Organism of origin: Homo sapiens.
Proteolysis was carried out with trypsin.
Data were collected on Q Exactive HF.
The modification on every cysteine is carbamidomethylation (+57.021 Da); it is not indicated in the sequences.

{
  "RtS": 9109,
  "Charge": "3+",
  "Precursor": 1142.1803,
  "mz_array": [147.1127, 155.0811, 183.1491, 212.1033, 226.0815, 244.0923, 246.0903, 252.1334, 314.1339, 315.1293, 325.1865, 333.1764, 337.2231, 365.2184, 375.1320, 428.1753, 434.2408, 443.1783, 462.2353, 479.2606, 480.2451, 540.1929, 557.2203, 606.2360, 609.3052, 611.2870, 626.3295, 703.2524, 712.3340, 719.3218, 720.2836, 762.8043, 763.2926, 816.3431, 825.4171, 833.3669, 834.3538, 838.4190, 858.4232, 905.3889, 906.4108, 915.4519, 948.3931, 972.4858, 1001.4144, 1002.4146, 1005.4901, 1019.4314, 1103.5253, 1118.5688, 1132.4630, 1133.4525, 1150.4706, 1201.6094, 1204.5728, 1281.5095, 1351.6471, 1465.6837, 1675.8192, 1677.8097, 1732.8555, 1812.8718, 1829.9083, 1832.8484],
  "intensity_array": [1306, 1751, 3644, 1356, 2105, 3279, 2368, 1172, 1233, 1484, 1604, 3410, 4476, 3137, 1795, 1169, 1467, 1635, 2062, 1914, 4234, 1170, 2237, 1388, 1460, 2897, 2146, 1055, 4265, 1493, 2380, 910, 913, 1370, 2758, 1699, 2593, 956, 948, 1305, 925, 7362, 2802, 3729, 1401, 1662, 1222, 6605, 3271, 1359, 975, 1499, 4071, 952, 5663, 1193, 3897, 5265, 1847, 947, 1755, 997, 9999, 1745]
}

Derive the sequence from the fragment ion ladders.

Charge 3+ and m/z 1142.1803 put the neutral mass of the precursor at 3423.519 Da.

y ions, from the C-terminus, starting at water plus a proton (19.018):
y1 147.1127: +128.0949 = K
y(n) 333.1764: +186.0637 = possibly W, or A + D, or E + G (order not shown)
y(n) 480.2451: +147.0687 = F
y(n) 611.2870: +131.0419 = M
y(n) 712.3340: +101.0470 = T
y(n) 825.4171: +113.0831 = L/I
y(n) 972.4858: +147.0687 = F
y(n) 1103.5253: +131.0395 = M
y(n) 1204.5728: +101.0475 = T
y(n) 1351.6471: +147.0743 = F
y(n) 1465.6837: +114.0366 = N
y(n) 1675.8192: +210.1355 = possibly L/I + P (order not shown)
y(n) 1732.8555: +57.0363 = G
y(n) 1829.9083: +97.0528 = P
From the final y ion to the full peptide (MH+): 1594.62 = an unread stretch

The b series is read from the N-terminus and starts from a proton (1.007):
b2 212.1033: +211.0960 = possibly N + P (order not shown)
b4 428.1753: +216.0720 = possibly D + T, or E + S (order not shown)
b5 557.2203: +129.0450 = E
b6 720.2836: +163.0633 = Y
b7 833.3669: +113.0833 = L/I
b8 948.3931: +115.0262 = D
b9 1019.4314: +71.0383 = A
b10 1150.4706: +131.0392 = M
b11 1281.5095: +131.0389 = M

The complement of y 1829.9083 lies 314.12 from b 1281.5095: an unread stretch

These steps get as far as [gap 211.0960][gap 216.0720]EYLDAMM[gap 314.12]PG[gap 210.1355]NFTMFLTMF[gap 186.0637]K, leaving the gaps open. Mass does not tell L from I, so L stands for either.

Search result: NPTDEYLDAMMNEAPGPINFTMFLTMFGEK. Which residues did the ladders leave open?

- NP: calculated 211.096, observed 211.0960
- TD: calculated 216.075, observed 216.0720
- NEA: calculated 314.123, observed 314.12
- PI: calculated 210.137, observed 210.1355
- GE: calculated 186.064, observed 186.0637
The whole peptide comes to 3423.517 Da, against 3423.519 measured.

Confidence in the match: 0.99
Assignments: 147.1127: y(1), 155.0811: int PG, 212.1033: b(2), 226.0815: int NE-H2O, 244.0923: int NE, 246.0903: int MN, 252.1334: int PGP, 314.1339: int PTD, 315.1293: int NEA, 325.1865: int PIN, 333.1764: y(3), 365.2184: int PGPI, 375.1320: int MNE, 428.1753: b(4), 443.1783: int PTDE, 462.2353: y(4)-H2O, 479.2606: int PGPIN, 480.2451: y(4), 540.1929: b(5)-NH3, 557.2203: b(5), 606.2360: int PTDEY, 611.2870: y(5), 626.3295: int PGPINF, 703.2524: b(6)-NH3, 712.3340: y(6), 719.3218: int PTDEYL, 720.2836: b(6), 816.3431: b(7)-NH3, 825.4171: y(7), 833.3669: b(7), 838.4190: y(14)²⁺, 915.4519: y(16)²⁺, 948.3931: b(8), 972.4858: y(8), 1001.4144: b(9)-H2O, 1002.4146: b(9)-H2O isotope, 1019.4314: b(9), 1103.5253: y(9), 1132.4630: b(10)-H2O, 1133.4525: b(10)-NH3, 1150.4706: b(10), 1204.5728: y(10), 1281.5095: b(11), 1351.6471: y(11), 1465.6837: y(12), 1675.8192: y(14), 1732.8555: y(15), 1812.8718: y(16)-NH3, 1829.9083: y(16)